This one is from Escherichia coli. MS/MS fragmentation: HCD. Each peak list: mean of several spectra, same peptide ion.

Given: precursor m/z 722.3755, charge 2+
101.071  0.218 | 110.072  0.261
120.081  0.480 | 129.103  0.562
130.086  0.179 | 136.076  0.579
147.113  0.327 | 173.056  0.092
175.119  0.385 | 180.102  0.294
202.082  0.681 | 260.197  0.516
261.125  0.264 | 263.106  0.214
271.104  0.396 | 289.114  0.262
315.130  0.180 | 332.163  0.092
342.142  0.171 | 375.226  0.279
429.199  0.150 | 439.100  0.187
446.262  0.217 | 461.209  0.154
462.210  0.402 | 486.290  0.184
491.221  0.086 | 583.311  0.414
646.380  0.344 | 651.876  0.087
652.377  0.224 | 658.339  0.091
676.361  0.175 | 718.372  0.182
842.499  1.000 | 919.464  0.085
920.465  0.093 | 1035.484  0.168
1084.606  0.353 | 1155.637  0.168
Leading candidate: SNSAGGQPVSLAN(deam)LK - near certain
Modifications: deamidation on N13
Molecular formula: C60H102N18O23
Explained intensity: 54%
Bonds covered: 9 of 14
Source protein: Tryptophanase (tnaA, P0A853)
Location: 197-211
Species: Escherichia coli
Residues whose order the peaks leave open: S1-N2, G5-Q7, P8-V9, S10-L11
Matched peaks:
147.113	y1
260.197	y2
375.226	y3
446.262	y4
646.380	y6
842.499	y8
1084.606	y11
1155.637	y12
202.082	b2
289.114	b3
129.103	y1-18
130.086	y1-17
271.104	b3-18
342.142	b4-18
583.311	internal-PVSLAN(deam)
101.071	imm Q